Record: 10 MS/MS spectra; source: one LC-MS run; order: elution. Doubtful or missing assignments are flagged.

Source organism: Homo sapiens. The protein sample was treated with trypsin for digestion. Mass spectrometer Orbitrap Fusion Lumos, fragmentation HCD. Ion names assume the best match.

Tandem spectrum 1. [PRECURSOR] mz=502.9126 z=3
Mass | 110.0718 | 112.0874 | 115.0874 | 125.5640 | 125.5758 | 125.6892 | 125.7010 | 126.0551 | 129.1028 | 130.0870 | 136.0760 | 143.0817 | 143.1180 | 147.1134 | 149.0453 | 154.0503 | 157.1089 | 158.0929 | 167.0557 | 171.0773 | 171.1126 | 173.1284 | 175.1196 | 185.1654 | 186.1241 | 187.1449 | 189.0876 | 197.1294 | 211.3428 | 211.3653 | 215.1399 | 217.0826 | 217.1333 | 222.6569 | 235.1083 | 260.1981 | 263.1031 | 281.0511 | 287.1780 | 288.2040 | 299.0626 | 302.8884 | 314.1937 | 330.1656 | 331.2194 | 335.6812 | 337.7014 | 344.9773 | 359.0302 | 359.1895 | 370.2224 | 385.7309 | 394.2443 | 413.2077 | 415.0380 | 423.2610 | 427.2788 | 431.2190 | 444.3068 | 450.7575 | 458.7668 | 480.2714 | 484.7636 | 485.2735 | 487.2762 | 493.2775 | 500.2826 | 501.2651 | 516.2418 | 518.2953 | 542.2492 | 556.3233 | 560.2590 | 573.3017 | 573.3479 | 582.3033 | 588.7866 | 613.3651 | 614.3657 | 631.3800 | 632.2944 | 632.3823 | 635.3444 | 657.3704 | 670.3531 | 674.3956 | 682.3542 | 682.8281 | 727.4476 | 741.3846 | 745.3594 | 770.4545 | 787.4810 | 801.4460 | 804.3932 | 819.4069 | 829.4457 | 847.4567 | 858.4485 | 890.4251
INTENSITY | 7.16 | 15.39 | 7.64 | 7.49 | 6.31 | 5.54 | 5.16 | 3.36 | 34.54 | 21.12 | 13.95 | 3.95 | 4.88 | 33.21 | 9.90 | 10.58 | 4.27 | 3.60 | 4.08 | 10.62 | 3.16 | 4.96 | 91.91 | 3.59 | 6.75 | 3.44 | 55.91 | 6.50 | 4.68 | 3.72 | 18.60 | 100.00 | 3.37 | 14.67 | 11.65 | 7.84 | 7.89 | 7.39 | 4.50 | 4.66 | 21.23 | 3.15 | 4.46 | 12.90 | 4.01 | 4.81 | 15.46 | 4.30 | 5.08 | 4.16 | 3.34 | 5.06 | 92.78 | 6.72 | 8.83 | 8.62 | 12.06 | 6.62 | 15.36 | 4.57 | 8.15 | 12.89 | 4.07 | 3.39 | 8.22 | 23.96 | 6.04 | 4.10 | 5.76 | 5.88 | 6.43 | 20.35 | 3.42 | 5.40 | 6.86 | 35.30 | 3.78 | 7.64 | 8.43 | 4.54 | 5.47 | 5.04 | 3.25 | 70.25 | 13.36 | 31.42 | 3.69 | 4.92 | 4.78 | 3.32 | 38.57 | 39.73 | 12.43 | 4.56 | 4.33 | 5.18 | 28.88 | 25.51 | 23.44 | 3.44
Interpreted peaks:
175.1196 → y1
682.3542 → y5
819.4069 → y6
588.7866 → y9^2+
632.2944 → y10^2+
682.8281 → y11^2+
143.0817 → b2
157.1089 → y1-H2O
158.0929 → y1-NH3
115.0874 → a2
110.0718 → imm. H
112.0874 → imm. R-NH3
136.0760 → imm. Y
Candidate peptides:
1) AATSDLEHYDKTR (0.90)
Mods: none
Precursor error: +3.3 ppm
Intensity explained: 13%
Bond coverage: 6 of 12
Taxon: Homo sapiens
Apparently also in the isolation window: SEITELRR, 2+, precursor 502.28. Ions: b2 217.0826, b3 330.1656, y2 331.2194, y3 444.3068, b5 560.2590, y4 573.3479, y5 674.3956, y6 787.4810, b7 829.4457

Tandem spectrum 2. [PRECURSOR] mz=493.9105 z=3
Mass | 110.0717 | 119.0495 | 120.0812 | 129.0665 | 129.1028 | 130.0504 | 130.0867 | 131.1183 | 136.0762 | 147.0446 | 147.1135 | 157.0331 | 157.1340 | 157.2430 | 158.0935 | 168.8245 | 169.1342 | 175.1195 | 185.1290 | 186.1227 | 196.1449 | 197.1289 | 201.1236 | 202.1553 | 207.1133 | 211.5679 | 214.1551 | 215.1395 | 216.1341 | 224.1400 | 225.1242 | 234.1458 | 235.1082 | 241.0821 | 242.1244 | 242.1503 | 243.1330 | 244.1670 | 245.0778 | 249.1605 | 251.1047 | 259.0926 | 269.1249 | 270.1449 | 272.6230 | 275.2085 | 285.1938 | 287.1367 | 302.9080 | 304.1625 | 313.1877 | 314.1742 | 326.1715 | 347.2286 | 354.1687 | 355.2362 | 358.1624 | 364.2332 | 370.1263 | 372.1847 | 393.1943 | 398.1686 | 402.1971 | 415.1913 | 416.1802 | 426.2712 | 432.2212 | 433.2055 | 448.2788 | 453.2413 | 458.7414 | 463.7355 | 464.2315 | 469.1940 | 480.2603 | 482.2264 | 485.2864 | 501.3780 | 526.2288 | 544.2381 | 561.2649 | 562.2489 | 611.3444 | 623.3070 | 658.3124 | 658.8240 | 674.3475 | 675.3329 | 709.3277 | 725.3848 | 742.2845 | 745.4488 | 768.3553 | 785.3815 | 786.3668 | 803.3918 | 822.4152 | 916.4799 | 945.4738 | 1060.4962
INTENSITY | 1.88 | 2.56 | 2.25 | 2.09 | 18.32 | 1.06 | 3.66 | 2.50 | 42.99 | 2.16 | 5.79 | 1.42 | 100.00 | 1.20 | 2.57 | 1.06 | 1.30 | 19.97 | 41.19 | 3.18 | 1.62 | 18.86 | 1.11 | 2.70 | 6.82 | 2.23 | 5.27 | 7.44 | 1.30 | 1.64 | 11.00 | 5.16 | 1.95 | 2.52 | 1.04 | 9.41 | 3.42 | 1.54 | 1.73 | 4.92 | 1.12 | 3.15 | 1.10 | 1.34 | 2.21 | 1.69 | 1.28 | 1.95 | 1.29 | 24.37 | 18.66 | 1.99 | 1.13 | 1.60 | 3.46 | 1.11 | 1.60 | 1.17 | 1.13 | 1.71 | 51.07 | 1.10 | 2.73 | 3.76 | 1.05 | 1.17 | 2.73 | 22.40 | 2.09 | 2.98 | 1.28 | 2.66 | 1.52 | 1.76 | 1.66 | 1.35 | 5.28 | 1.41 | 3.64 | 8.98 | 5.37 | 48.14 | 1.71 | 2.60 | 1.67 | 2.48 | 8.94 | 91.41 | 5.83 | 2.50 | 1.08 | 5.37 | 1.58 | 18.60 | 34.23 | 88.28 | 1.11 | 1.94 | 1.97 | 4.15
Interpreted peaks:
147.1135 → y1
234.1458 → y2
347.2286 → y3
448.2788 → y4
611.3444 → y5
725.3848 → y6
945.4738 → y8
1060.4962 → y9
623.3070 → y11^2+
658.8240 → y12^2+
235.1082 → b2
129.1028 → y1-H2O
130.0867 → y1-NH3
216.1341 → y2-H2O
464.2315 → y8-H2O^2+
658.3124 → b12-H2O^2+
207.1133 → a2
136.0762 → imm. Y
Candidate peptides:
1) YAGKDGYNYTLSK (0.90)
Mods: none
Precursor error: +3.7 ppm
Intensity explained: 12%
Bond coverage: 10 of 12
Taxon: Homo sapiens

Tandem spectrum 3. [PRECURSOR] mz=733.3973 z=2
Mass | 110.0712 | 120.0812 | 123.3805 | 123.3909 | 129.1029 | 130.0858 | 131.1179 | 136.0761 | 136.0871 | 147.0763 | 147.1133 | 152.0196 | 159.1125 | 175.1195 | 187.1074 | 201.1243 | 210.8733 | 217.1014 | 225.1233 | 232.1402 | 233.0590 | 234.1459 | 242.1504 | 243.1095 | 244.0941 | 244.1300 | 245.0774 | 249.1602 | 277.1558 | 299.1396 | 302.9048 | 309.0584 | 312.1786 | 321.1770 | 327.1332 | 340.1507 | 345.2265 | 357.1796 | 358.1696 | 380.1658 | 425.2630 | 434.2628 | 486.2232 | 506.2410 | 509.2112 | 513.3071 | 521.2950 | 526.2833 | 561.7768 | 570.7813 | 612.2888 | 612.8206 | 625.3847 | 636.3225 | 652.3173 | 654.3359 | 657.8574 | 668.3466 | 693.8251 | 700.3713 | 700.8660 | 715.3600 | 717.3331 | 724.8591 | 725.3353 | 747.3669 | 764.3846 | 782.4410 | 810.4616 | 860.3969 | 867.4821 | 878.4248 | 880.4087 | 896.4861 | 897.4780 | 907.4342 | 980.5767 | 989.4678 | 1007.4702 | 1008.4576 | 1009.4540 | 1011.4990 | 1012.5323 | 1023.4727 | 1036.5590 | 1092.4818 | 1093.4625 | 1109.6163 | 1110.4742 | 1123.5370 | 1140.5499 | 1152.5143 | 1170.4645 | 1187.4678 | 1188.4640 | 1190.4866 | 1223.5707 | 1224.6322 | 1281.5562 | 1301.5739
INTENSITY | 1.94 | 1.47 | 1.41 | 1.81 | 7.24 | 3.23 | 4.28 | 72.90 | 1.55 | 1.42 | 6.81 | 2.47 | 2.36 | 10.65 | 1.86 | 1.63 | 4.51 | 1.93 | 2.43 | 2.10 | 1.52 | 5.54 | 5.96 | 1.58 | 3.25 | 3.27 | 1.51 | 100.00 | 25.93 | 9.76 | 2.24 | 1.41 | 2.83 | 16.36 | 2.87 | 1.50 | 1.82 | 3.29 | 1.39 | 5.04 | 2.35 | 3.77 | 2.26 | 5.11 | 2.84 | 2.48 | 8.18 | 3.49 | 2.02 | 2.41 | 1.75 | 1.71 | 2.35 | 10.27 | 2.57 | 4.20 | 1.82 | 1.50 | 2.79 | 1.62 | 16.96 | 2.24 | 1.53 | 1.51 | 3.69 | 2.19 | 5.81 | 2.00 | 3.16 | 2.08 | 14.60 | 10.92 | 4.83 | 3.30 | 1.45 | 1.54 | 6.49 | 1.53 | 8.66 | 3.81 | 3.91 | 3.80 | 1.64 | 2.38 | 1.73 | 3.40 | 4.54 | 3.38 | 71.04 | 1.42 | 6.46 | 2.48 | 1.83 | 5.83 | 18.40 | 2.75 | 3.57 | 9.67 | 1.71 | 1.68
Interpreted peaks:
175.1195 → y1
312.1786 → y2
425.2630 → y3
625.3847 → y5
810.4616 → y7
867.4821 → y8
980.5767 → y9
1109.6163 → y10
1224.6322 → y11
612.8206 → y11^2+
242.1504 → b2
357.1796 → b3
486.2232 → b4
668.3466 → y12-NH3^2+
225.1233 → b2-NH3
340.1507 → b3-NH3
110.0712 → imm. H
Candidate peptides:
1) LQDELGGQTVLHR (0.90)
Mods: none
Precursor error: +7.9 ppm
Intensity explained: 12%
Bond coverage: 9 of 12
Taxon: Homo sapiens

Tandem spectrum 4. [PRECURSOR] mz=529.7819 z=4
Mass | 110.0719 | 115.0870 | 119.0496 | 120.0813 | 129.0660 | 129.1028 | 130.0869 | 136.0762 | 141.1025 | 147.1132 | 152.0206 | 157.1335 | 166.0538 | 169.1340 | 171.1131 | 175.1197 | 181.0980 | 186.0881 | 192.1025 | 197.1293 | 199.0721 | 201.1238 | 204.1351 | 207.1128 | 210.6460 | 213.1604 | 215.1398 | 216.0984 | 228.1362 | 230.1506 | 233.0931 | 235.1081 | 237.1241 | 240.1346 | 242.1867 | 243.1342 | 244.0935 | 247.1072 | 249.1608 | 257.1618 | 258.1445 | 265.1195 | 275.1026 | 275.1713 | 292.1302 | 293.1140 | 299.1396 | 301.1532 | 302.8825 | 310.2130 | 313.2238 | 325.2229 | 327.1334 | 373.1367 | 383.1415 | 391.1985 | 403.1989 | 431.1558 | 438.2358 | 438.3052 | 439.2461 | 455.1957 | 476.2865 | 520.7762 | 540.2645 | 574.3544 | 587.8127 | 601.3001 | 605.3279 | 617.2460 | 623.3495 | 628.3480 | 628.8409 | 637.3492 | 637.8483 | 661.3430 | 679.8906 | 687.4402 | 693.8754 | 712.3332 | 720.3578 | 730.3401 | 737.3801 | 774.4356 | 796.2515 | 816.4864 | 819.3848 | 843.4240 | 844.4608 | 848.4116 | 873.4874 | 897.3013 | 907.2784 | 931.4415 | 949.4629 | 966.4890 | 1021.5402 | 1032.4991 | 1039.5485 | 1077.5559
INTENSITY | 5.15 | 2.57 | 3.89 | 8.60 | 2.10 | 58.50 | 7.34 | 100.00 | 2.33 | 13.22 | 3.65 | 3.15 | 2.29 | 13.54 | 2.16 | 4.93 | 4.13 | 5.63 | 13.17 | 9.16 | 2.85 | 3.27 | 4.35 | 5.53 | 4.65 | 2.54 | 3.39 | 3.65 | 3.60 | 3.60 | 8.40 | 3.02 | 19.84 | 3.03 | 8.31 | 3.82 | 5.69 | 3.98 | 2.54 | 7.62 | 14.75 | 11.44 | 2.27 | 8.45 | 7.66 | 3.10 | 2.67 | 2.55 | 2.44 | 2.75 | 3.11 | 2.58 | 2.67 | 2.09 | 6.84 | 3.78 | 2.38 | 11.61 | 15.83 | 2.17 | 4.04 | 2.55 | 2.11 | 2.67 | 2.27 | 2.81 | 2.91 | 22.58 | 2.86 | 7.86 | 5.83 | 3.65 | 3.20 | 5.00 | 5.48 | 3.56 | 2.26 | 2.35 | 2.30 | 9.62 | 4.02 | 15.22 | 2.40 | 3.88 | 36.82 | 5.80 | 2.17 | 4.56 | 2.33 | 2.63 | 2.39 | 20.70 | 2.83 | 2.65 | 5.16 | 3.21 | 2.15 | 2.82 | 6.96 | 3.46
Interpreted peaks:
147.1132 → y1
275.1713 → y2
438.2358 → y3
601.3001 → y4
301.1532 → y4^2+
730.3401 → y5
843.4240 → y6
1039.5485 → y8
242.1867 → b2
313.2238 → b3
476.2865 → b4
605.3279 → b5
720.3578 → b6
848.4116 → b7
949.4629 → b8
1077.5559 → b9
587.8127 → b10^2+
637.3492 → b11^2+
129.1028 → y1-H2O
130.0869 → y1-NH3
257.1618 → y2-H2O
258.1445 → y2-NH3
712.3332 → y5-H2O
1021.5402 → y8-H2O
310.2130 → PVL internal
325.2229 → KPV internal
373.1367 → EDQ internal
438.3052 → KPVL internal
455.1957 → YYQ internal
136.0762 → imm. Y
637.8483 → b11^2+ M+1
Candidate peptides:
1) LKAYEDQTKPVLEYYQK (0.99)
Mods: none
Precursor error: +4.6 ppm
Intensity explained: 49%
Bond coverage: 15 of 16
Taxon: Homo sapiens

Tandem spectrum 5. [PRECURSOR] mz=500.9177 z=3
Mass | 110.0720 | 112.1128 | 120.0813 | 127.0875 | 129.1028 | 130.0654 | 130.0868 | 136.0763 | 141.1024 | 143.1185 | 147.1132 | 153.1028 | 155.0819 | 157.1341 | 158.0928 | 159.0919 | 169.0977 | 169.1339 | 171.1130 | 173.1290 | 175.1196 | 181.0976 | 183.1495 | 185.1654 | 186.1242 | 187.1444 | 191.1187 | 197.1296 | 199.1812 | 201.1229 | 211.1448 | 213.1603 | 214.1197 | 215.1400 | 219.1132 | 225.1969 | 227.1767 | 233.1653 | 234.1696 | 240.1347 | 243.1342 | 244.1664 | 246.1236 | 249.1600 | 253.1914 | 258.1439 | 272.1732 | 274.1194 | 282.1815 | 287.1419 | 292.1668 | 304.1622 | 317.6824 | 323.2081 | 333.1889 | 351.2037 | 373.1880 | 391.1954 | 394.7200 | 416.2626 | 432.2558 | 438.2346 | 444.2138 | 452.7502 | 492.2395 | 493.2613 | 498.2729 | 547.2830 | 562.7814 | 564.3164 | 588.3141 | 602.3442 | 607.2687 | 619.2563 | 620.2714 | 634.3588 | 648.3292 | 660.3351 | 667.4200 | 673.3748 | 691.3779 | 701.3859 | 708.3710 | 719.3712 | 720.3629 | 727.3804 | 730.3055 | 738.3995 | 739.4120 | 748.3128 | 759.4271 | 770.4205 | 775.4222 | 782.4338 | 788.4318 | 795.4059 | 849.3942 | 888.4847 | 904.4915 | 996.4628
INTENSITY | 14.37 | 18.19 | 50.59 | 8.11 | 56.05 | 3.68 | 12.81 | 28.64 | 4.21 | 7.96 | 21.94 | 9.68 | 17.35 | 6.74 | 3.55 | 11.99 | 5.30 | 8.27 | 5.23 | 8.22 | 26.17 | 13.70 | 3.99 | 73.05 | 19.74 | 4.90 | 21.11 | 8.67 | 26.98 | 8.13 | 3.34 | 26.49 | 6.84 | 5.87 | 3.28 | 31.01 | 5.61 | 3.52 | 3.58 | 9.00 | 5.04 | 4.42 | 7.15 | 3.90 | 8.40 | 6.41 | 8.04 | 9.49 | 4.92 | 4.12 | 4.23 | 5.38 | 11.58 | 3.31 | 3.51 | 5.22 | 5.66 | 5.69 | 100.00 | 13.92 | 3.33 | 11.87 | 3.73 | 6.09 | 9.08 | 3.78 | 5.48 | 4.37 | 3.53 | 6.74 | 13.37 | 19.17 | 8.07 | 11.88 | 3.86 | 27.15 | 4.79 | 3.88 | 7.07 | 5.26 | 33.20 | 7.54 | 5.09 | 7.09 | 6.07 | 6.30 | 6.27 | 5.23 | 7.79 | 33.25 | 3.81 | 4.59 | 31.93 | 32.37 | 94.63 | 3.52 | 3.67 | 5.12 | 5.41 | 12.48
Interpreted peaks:
175.1196 → y1
304.1622 → y2
391.1954 → y3
492.2395 → y4
607.2687 → y5
720.3629 → y6
849.3942 → y7
996.4628 → y8
562.7814 → y9^2+
214.1197 → b2
158.0928 → y1-NH3
373.1880 → y3-H2O
186.1242 → a2
120.0813 → imm. F
136.0763 → imm. Y
Candidate peptides:
1) NVYKFELDTSER (0.90)
Mods: none
Precursor error: +3.8 ppm
Intensity explained: 15%
Bond coverage: 10 of 11
Taxon: Homo sapiens

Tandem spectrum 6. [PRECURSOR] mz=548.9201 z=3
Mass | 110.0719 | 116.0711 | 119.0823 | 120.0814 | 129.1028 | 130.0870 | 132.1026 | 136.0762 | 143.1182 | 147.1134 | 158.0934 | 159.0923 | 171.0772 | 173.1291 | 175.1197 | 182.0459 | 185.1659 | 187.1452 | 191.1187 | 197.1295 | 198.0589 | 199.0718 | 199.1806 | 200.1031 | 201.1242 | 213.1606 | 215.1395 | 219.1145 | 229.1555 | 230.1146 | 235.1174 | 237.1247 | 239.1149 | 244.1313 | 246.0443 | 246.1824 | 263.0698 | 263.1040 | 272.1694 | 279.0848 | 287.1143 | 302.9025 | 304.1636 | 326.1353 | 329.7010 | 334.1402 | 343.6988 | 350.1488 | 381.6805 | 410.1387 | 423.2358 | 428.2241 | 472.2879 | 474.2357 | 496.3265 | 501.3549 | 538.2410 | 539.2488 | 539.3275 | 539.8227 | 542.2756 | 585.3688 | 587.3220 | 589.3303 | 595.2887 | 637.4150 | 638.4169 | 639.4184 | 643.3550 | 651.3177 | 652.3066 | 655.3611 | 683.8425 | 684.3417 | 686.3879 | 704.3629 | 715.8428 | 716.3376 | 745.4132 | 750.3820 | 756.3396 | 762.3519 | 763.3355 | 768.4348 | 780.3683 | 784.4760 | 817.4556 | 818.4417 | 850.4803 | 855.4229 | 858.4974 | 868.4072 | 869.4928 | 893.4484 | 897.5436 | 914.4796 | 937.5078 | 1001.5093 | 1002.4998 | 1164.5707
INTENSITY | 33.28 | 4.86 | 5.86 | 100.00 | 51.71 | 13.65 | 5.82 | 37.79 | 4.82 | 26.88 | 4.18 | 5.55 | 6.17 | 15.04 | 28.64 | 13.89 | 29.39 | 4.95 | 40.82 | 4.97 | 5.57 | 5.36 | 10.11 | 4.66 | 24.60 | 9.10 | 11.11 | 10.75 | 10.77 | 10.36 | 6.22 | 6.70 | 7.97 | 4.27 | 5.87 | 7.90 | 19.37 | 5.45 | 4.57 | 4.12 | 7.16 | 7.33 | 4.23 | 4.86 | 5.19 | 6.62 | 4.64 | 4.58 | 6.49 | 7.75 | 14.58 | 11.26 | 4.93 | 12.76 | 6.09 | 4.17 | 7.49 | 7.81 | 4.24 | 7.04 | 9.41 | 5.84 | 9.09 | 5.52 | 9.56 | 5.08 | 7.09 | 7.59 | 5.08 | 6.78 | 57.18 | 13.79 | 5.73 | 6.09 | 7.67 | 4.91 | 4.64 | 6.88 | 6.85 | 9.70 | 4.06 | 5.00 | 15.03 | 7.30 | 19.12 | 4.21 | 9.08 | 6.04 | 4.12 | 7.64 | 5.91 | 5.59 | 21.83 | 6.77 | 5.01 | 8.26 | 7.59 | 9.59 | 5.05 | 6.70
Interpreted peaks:
147.1134 → y1
246.1824 → y2
496.3265 → y4
643.3550 → y5
914.4796 → y8
1001.5093 → y9
1164.5707 → y10
219.1145 → b2
334.1402 → b3
129.1028 → y1-H2O
130.0870 → y1-NH3
229.1555 → y2-NH3
850.4803 → y8-CH4SO
937.5078 → y9-CH4SO
191.1187 → a2
410.1387 → FDM[+15.9949] internal
110.0719 → imm. H
120.0814 → imm. F
136.0762 → imm. Y
Candidate peptides:
1) AFDM[+15.9949]YSGDVM[+15.9949]HLVK (0.99)
Mods: oxidation on M4 and oxidation on M10
Precursor error: +3.7 ppm
Intensity explained: 36%
Bond coverage: 9 of 13
Taxon: Homo sapiens
Apparently also in the isolation window: VIKDFM[+15.9949]IQGGDFTR, 3+, precursor 548.28. Ions: y1 175.1197, b2 213.1606, y3 423.2358, y5 595.2887, y6 652.3066, y7 780.3683, y8 893.4484

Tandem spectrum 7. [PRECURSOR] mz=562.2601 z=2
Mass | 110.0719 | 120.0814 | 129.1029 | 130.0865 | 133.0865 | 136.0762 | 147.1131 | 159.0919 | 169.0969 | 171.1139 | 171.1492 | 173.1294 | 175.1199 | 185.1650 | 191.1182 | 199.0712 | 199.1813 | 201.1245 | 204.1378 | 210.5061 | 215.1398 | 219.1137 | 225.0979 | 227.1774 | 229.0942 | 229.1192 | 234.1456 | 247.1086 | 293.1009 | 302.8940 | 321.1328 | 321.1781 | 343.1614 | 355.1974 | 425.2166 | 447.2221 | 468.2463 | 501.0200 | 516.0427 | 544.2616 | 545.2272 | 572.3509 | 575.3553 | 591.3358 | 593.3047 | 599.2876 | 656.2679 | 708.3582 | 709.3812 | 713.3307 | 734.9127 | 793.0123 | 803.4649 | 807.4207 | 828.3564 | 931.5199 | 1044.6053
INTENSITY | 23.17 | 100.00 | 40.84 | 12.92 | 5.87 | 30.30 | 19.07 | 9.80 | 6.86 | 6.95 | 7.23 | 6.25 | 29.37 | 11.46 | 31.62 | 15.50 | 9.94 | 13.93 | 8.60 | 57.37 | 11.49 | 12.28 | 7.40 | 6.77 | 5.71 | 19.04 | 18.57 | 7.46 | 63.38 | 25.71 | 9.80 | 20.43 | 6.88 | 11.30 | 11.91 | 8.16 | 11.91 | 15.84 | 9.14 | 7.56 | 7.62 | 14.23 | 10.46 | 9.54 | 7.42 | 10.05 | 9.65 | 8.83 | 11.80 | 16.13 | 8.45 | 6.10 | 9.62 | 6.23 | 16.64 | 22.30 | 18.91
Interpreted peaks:
147.1131 → y1
234.1456 → y2
321.1781 → y3
468.2463 → y4
599.2876 → y5
713.3307 → y6
828.3564 → y7
656.2679 → b6
129.1029 → y1-H2O
130.0865 → y1-NH3
343.1614 → LDN internal
120.0814 → imm. F
Candidate peptides:
1) [-17.0265]-QALDNMFSSK (0.99)
Mods: cyclisation to pyroglutamate on the N-terminus
Precursor error: +3.6 ppm
Intensity explained: 30%
Bond coverage: 7 of 9
Taxon: Homo sapiens
Apparently also in the isolation window: AFLSSHLQDLSTIVR, 3+, precursor 562.97. Ions: y1 175.1199, b2 219.1137, y5 575.3553, y7 803.4649, y8 931.5199, y9 1044.6053

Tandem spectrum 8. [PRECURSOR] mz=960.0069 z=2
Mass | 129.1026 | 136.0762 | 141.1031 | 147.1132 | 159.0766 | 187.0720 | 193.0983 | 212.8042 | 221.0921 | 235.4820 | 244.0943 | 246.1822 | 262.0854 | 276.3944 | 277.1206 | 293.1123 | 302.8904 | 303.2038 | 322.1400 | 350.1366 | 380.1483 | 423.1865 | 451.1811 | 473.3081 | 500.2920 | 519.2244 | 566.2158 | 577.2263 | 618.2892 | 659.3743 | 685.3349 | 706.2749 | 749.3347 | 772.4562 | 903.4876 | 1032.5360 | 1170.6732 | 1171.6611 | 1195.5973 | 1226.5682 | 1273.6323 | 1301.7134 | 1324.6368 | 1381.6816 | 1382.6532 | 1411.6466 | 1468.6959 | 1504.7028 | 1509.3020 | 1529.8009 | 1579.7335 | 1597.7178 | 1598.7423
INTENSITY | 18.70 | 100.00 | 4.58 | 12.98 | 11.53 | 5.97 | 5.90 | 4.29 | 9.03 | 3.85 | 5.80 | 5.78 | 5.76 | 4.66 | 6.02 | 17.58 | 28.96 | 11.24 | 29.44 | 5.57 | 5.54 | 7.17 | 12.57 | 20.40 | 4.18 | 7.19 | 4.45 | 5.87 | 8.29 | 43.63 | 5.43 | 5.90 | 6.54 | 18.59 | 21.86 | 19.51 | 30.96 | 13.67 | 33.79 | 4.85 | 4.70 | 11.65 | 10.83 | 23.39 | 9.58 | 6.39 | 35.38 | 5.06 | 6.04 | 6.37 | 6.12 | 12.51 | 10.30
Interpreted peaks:
147.1132 → y1
246.1822 → y2
1170.6732 → y11
1301.7134 → y12
262.0854 → b2
519.2244 → b4
618.2892 → b5
749.3347 → b6
129.1026 → y1-H2O
685.3349 → b6-CH4SO
Candidate peptides:
1) M[+15.9949]NKEVMPSIQSLDALVK (0.90)
Mods: oxidation on M1
Precursor error: +4.6 ppm
Intensity explained: 16%
Bond coverage: 6 of 16
Taxon: Homo sapiens

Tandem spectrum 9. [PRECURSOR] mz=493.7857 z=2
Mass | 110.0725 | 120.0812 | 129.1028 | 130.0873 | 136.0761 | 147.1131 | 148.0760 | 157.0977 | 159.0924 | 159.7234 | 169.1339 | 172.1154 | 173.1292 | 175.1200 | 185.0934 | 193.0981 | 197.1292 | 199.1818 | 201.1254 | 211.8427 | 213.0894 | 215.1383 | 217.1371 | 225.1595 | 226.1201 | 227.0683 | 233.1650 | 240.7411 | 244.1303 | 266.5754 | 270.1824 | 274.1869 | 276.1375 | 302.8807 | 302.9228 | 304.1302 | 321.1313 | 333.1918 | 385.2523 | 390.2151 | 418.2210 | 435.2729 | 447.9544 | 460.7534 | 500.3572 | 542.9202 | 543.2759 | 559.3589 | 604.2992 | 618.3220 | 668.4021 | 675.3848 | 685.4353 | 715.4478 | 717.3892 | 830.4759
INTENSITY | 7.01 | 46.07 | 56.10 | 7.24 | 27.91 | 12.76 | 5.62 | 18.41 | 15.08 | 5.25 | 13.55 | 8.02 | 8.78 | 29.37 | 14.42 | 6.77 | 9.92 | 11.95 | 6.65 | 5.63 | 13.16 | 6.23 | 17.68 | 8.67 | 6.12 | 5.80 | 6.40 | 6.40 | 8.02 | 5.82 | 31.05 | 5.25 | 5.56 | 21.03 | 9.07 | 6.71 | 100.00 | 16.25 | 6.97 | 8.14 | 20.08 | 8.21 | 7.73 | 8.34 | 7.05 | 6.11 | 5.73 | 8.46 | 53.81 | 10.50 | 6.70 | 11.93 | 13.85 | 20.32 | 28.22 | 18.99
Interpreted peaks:
175.1200 → y1
418.2210 → y3
604.2992 → y4
717.3892 → y5
830.4759 → y6
157.0977 → b2
270.1824 → b3
129.1028 → a2
543.2759 → LWGW internal
159.0924 → imm. W
Candidate peptides:
1) GVLLWGWR (0.99)
Mods: none
Precursor error: +7.2 ppm
Intensity explained: 33%
Bond coverage: 5 of 7
Taxon: Homo sapiens

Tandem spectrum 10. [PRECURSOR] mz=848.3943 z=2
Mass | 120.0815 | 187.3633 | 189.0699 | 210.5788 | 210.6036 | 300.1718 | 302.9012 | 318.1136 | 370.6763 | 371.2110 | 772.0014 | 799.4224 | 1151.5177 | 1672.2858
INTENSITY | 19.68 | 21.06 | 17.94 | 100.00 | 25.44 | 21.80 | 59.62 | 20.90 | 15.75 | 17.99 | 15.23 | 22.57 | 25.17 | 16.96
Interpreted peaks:
1151.5177 → y10
189.0699 → b2
318.1136 → b3
Candidate peptides:
1) GMEARGMDARGLEM[+15.9949]R (0.30)
2) GMEARGM[+15.9949]DARGLEMR (0.30)